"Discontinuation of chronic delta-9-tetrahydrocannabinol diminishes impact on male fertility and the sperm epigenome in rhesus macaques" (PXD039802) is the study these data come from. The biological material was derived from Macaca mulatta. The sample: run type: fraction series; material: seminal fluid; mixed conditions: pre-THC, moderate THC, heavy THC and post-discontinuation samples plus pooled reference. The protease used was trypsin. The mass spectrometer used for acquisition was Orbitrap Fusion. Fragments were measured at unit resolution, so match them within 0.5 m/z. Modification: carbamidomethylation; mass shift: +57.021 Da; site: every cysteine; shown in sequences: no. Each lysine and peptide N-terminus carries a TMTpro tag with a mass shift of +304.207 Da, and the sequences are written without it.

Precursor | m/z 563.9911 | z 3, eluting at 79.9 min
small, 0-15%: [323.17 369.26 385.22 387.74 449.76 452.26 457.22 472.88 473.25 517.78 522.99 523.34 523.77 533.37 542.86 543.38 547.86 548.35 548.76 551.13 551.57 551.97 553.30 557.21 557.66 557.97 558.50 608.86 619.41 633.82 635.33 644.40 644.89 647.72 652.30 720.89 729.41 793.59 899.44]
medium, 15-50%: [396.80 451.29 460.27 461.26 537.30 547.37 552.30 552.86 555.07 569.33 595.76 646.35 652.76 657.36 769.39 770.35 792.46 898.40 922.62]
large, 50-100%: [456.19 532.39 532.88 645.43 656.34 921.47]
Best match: VQLFEISLSHGR
Match confidence: confident
Calculated mass: 1688.9534 Da
Error: -1.2 ppm
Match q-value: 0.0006
From protein: Arrestin domain-containing protein 1 (ARRDC1, H9ZFD9)
Organism: Macaca mulatta
Neutral mass: 1688.951 Da
Order not fixed by the main ion series: V1-Q2, H10-R12
Annotated peaks:
| m/z | ion |
|---|---|
| 369.26 | y3 |
| 456.19 | y4 |
| 569.33 | y5 |
| 656.34 | y6 |
| 769.39 | y7 |
| 385.22 | y7++ |
| 898.40 | y8 |
| 449.76 | y8++ |
| 523.34 | y9++ |
| 532.39 | b2 |
| 645.43 | b3 |
| 792.46 | b4 |
| 921.47 | b5 |
| 517.78 | b6++ |
| 552.30 | b7-H2O++ or y5-NH3 |
| 457.22 | y4 M+1 |
| 646.35 | b3 M+1 |
| 657.36 | y6 M+1 |
| 770.35 | y7 M+1 |
| 793.59 | b4 M+1 |
| 899.44 | y8 M+1 |
| 922.62 | b5 M+1 |